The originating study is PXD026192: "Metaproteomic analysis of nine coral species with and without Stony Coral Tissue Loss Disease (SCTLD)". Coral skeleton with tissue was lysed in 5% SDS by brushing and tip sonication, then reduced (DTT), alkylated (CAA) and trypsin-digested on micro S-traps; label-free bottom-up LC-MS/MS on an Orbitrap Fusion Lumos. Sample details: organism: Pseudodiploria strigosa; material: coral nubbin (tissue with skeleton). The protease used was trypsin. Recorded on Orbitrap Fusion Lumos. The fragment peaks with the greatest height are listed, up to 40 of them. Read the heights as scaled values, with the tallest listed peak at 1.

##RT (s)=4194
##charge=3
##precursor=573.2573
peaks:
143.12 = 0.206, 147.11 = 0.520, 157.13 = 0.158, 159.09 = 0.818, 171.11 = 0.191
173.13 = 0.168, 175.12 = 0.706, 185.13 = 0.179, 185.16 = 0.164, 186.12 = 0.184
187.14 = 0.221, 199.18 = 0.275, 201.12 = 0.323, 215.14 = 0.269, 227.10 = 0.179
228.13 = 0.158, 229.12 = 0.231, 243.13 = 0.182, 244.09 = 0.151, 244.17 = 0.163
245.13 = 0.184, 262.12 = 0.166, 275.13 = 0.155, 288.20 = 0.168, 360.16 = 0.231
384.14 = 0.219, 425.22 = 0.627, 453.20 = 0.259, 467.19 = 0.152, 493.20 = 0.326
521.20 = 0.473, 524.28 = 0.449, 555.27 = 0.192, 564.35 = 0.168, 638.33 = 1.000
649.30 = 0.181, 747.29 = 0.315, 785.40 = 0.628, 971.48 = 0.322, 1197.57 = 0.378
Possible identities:
  MDHHPEWFNVYSR, very strong
Modifications: none
Chemical formula: C78H104N22O21S
Mass error: +2.0 ppm
Bond coverage: 8 of 12
Neutral mass: 1716.750 Da
Stretches of unproven order: M1-H3, P5-E6, Y11-S12
Peak identities: 159.09 is imm. W, 175.12 is y1, 227.10 is internal PE, 245.13 is y2-NH3, 262.12 is internal FN, 275.13 is internal HH, 384.14 is b3, 425.22 is y3, 467.19 is b7 2+, 493.20 is a4, 521.20 is b4, 524.28 is y4, 638.33 is y5, 747.29 is b6, 785.40 is y6, 971.48 is y7, 1197.57 is y9